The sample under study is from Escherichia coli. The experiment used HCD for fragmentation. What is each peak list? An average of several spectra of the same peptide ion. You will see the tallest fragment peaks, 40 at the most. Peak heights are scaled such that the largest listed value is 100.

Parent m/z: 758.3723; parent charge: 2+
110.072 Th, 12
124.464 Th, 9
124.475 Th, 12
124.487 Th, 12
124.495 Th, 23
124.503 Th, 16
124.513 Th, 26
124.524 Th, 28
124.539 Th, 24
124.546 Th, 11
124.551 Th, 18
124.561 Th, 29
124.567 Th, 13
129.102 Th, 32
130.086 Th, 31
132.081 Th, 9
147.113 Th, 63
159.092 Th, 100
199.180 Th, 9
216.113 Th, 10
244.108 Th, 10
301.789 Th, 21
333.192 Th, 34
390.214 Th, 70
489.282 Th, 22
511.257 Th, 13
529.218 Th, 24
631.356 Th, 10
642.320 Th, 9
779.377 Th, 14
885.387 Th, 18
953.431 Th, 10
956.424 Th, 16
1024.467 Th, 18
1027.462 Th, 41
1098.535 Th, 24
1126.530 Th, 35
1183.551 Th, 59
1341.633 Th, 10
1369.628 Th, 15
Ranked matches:
#1 RPC[+57.0215]DQVEAAVGWK 0.99
Mods: carbamidomethylation on C3
Molecular formula: C65H102N20O20S
Share of listed intensity explained: 65%
Protein match: Transketolase 2 (tktB, P33570)
Species: Escherichia coli
Interpreted peaks: 129.102: y1-H2O, 130.086: y1-NH3, 147.113: y1, 159.092: W immonium, 216.113: internal GW-CO, 244.108: internal GW, 333.192: y2, 390.214: y3, 489.282: y4, 529.218: b4, 631.356: y6, 885.387: b7, 956.424: b8, 1027.462: b9, 1098.535: a10, 1126.530: b10, 1183.551: b11, 1341.633: y12-H2O, 1369.628: b12